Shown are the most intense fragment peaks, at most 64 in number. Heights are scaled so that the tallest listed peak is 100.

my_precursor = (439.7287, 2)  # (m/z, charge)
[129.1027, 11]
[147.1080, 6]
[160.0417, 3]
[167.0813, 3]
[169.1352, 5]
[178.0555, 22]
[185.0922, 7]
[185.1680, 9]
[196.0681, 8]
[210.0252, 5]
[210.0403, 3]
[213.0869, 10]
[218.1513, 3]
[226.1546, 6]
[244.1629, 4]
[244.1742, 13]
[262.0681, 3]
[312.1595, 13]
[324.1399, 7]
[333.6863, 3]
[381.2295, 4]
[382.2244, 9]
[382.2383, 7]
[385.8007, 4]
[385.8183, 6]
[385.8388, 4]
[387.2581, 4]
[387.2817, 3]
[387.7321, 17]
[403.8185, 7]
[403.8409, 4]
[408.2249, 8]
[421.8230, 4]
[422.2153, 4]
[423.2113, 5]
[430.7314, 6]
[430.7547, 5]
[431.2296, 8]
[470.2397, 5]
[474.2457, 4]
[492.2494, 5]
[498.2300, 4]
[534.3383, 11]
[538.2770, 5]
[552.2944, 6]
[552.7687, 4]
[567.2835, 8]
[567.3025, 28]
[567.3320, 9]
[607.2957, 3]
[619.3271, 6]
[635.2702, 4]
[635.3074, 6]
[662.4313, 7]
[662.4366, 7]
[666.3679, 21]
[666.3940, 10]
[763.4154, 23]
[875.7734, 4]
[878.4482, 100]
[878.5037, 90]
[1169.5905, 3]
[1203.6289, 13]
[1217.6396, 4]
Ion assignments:
244.1629  y2 +PK
381.2295  y3 +H
567.3025  y4 +W
666.3679  y5 +V
333.6863  y5 2+
763.4154  y6 +P
213.0869  b2 +DP
312.1595  b3 +V
498.2300  b4 +W
129.1027  y1-H2O
226.1546  y2-H2O
185.0922  a2
470.2397  a4
430.7314  parent-H2O 2+
878.4482  parent
Best candidate: DPVWHPK
Est. probability: 95%
Competing matches: nothing close
Modifications: none; Cleavages seen: 5 of 6; Observed mass: 877.443 Da; Stretches of unproven order: P6-K7

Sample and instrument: Sample source (organism): Opisthorchis viverrini. The digestion used trypsin. Run on TripleTOF 6600.